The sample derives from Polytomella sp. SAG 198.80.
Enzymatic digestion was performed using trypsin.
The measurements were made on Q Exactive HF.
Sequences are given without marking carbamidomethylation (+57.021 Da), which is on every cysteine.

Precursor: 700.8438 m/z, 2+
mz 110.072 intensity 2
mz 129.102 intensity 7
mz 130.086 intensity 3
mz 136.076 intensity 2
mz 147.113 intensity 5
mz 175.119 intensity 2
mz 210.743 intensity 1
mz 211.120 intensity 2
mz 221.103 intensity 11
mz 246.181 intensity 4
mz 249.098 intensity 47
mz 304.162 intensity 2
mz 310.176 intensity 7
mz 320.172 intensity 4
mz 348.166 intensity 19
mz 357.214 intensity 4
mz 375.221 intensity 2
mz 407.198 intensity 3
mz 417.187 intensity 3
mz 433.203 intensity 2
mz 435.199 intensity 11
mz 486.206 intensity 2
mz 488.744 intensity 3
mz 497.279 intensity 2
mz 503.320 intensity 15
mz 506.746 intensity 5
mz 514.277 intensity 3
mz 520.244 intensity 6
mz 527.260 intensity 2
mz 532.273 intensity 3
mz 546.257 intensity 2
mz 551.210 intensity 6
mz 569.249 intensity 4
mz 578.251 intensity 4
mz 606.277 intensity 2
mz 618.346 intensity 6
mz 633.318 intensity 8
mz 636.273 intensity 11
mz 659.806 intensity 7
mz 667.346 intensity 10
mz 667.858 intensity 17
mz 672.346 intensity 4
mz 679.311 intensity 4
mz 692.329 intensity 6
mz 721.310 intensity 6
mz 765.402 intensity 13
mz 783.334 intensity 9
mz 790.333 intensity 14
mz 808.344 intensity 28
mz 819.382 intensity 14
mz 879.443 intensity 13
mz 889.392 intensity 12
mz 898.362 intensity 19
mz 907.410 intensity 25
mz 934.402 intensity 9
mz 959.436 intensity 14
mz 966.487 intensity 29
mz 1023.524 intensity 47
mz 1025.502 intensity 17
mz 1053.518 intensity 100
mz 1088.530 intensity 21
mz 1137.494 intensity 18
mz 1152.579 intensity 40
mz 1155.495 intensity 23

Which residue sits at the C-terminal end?
Residue: lysine (K).

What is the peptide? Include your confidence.
(-17.03)-QHVSSNFDKEVK
Estimated probability: 99%

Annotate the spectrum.
immonium H (110.07); y1-H2O (129.10); y1-NH3 (130.09); y1 (147.11); a2 (221.10); y2 (246.18); b2 (249.10); a3 (320.17); b3 (348.17); y3-H2O (357.21); y3 (375.22); b4-H2O (417.19); b4 (435.20); y4 (503.32); y9(2+) (527.26); b10-H2O(2+) (569.25); b10(2+) (578.25); y5 (618.35); b6 (636.27); parent-NH3(2+) (692.33); y6 (765.40); b7 (783.33); y7 (879.44); b8 (898.36); y8 (966.49); y9 (1053.52); b10-H2O (1137.49); y10 (1152.58); b10 (1155.50)

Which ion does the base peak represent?
m/z 1053.518 is due to y9, that is, the last 9 residues (SSNFDKEVK), charge 1+.

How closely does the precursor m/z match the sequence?
theoretical_mz=700.8439; error=-0.1 ppm.

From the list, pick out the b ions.
b2, b3, b4, b6, b7, b8 and b10.